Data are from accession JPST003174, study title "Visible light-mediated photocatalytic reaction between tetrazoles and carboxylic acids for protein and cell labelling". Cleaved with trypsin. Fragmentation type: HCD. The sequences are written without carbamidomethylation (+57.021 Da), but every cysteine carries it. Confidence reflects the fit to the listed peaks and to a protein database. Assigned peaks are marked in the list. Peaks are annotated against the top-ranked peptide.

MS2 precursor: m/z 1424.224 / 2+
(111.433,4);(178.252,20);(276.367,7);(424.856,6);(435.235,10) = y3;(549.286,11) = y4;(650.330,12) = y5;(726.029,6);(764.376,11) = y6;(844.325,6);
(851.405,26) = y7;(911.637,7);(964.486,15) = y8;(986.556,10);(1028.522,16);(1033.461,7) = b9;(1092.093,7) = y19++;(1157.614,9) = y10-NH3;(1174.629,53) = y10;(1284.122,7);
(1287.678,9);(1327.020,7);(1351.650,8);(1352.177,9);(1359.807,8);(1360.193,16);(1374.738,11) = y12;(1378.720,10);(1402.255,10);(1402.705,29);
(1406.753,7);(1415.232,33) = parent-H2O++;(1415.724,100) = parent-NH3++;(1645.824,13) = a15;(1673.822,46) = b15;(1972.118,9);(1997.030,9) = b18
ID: YTNANTPDRLQQASLPLLSNTNCKK (0.90)
Mods: only the fixed ones; Order not fixed by the main ion series: Y1-T6, P7-R9, L10-A13, S14-L15, P16-L17, C23-K25